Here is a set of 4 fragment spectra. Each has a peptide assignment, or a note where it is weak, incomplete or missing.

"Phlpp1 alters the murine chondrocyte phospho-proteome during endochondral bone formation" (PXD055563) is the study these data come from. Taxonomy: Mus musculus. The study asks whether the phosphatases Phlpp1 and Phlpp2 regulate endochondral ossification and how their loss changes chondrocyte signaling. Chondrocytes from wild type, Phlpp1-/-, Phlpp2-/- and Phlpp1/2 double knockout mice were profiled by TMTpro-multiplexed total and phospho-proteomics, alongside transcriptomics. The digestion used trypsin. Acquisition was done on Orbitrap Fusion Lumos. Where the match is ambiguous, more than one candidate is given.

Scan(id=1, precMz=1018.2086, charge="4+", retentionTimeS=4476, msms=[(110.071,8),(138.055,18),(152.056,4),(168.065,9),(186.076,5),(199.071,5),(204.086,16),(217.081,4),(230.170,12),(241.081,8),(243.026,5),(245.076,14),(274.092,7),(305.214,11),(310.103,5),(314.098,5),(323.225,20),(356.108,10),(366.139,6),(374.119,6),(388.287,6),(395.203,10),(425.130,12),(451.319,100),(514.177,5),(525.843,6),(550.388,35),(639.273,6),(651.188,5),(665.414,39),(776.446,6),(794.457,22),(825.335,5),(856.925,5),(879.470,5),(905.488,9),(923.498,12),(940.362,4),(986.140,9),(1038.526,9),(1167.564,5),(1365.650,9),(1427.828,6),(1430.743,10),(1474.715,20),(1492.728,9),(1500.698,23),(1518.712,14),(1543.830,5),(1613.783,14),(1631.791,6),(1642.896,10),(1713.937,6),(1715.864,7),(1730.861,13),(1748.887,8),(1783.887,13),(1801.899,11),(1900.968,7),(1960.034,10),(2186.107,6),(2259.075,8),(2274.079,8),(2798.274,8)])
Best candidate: unidentified

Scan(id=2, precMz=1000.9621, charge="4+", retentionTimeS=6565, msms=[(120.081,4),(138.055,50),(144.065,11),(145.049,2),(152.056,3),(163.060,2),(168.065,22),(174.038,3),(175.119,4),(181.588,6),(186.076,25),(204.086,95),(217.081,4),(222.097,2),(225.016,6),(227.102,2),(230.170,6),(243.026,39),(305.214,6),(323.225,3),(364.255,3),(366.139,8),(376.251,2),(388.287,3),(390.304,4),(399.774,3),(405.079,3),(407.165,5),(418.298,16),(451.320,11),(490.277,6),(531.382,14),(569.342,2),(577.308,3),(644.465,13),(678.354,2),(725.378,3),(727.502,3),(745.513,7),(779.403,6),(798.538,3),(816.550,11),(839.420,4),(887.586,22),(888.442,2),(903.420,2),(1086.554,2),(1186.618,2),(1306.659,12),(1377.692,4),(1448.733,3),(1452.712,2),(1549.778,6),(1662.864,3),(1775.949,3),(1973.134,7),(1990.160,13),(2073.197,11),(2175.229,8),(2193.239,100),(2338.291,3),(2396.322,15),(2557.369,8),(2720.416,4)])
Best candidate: [+304.2071]-LLLTAAPNLTTSPAFR plus an N-glycan near 2011 Da; its composition is open, probability 90%
Labelled peaks:
Y1	2193.239
ox HexNAc	204.086
ox HexNAc fragment	138.055
ox HexNAc-H2O	186.076
ox HexNAc-2H2O	168.065
b6	887.586
b1	418.298
Y2	2396.322
b2	531.382
Y0	1990.160
b3	644.465
b5	816.550
ox HexNAc fragment	144.065
ox HexHexNAc	366.139
b4	745.513
y4	490.277
tag ion	305.214
y7	779.403
y1	175.119
Y4	2720.416
immonium F	120.081
a1	390.304
b4-H2O	727.502
b5-H2O	798.538
y5	577.308
y6	678.354
y10-NH3	1086.554

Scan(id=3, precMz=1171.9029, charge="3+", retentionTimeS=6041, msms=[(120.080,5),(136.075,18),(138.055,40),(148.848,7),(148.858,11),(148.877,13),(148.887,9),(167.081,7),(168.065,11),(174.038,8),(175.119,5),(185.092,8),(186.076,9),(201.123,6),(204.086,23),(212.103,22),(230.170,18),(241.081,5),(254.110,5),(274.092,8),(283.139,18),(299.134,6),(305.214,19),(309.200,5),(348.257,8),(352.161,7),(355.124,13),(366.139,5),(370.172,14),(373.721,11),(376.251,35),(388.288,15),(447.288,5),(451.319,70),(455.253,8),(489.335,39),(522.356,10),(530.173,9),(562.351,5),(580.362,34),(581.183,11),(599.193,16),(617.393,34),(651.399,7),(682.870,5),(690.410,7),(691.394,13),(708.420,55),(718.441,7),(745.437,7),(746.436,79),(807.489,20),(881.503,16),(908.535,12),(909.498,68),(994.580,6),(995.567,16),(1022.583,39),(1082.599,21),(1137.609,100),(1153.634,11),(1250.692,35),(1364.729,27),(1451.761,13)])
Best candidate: unidentified

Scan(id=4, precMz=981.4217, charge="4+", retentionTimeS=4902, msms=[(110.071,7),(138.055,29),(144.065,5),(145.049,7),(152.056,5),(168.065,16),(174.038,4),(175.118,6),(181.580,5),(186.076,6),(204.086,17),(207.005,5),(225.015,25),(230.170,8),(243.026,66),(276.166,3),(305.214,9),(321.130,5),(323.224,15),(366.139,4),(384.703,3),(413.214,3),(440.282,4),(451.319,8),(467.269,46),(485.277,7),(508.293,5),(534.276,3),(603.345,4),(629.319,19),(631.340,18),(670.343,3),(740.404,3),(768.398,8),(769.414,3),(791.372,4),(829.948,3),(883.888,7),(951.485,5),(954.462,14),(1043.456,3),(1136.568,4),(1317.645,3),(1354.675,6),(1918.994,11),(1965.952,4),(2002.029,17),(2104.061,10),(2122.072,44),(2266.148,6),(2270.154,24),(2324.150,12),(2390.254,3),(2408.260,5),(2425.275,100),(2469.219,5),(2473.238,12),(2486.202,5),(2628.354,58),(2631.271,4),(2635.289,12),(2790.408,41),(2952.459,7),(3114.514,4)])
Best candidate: [+304.2071]-YYHGELSYLNVTR plus an N-glycan near 2002 Da; its composition is open, taking the precursor as the M+2 isotope peak, probability 90%
Labelled peaks:
Y1	2122.072
ox HexNAc fragment	138.055
b2	631.340
ox HexNAc	204.086
ox HexNAc-2H2O	168.065
b5	954.462
Y0	1918.994
tag ion	305.214
b3	768.398
immonium H	110.071
y1	175.118
ox HexNAc-H2O	186.076
ox HexNAc fragment	144.065
a2	603.345
a1	440.282
b7-H2O	1136.568
ox HexHexNAc	366.139
y2	276.166
b6^2	534.276
a3	740.404
b8	1317.645
b4^2	413.214
b3^2	384.703